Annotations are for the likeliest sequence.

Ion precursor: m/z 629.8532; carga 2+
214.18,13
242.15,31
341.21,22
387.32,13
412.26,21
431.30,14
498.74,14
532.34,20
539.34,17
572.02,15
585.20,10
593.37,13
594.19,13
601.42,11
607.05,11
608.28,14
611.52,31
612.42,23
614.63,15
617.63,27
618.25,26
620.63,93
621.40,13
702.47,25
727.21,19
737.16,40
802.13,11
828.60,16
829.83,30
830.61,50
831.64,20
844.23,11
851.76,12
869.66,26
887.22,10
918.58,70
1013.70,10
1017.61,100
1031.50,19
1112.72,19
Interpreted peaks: 431.30 y4; 532.34 y5; 702.47 y7; 918.58 y9; 1017.61 y10; 242.15 b2; 341.21 b3; 828.60 b8; 1013.70 b10; 1112.72 b11; 539.34 b5-H2O; 214.18 a2; 620.63 precursor-H2O++
Putative peptide: (cam)-IAVSEAVTNAVK (prob. 0.60) or another sequence or form (prob. 0.40)
Neutral mass: 1257.692 Da

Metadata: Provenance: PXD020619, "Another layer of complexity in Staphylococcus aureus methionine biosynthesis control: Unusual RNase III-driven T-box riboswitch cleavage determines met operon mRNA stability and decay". Sampled organism(s): Staphylococcus aureus subsp. aureus str. Newman. Digestion enzyme: trypsin. Fragmentation was carried out by CID. Low-resolution MS/MS; allow 0.5 m/z on fragment masses.